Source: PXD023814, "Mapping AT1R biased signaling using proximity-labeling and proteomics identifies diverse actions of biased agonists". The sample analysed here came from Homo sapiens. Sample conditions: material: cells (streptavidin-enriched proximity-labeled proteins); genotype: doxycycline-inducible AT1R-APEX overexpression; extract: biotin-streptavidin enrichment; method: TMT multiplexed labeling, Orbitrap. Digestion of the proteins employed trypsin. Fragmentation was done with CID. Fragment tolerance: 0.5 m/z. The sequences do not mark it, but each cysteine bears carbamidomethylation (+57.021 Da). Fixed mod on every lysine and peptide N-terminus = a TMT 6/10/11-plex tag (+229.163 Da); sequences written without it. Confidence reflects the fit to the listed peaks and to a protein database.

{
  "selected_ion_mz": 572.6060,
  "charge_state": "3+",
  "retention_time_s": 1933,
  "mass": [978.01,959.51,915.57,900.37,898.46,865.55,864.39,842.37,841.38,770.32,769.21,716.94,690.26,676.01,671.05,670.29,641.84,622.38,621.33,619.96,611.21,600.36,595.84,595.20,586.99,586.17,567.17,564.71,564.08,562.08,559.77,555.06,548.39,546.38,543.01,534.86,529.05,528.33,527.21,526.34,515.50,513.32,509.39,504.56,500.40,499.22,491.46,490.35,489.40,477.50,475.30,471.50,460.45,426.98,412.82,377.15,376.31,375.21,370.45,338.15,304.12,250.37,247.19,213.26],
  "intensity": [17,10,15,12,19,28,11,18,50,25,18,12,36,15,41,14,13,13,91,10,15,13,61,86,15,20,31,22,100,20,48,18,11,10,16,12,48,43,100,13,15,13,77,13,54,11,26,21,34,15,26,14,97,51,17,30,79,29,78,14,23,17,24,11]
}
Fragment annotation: 338.15 y3 | 370.45 b4^2 | 426.98 b5^2 | 460.45 b9^3 | 475.30 y4 | 489.40 y8^2 | 491.46 b6-18^2 | 499.22 a2 | 500.40 b6^2 | 509.39 b10^3 or b2-18 | 527.21 b2 | 528.33 b2 iso1 | 595.20 y10^2 | 621.33 b8^2 | 690.26 b9^2 | 864.39 y7
Leading candidate: CHPDIFIEHFGD (high)
Modifications: only the fixed ones | Calculated mass: 1714.7976 Da | Bonds covered: 6 of 11 | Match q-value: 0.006 | Protein match: DEP domain-containing protein 7 (DEPDC7, Q96QD5) | Species: Homo sapiens | Precursor neutral mass: 1714.796 Da | Order not fixed by the main ion series: C1-H2, P3-D4, I7-E8, F10-D12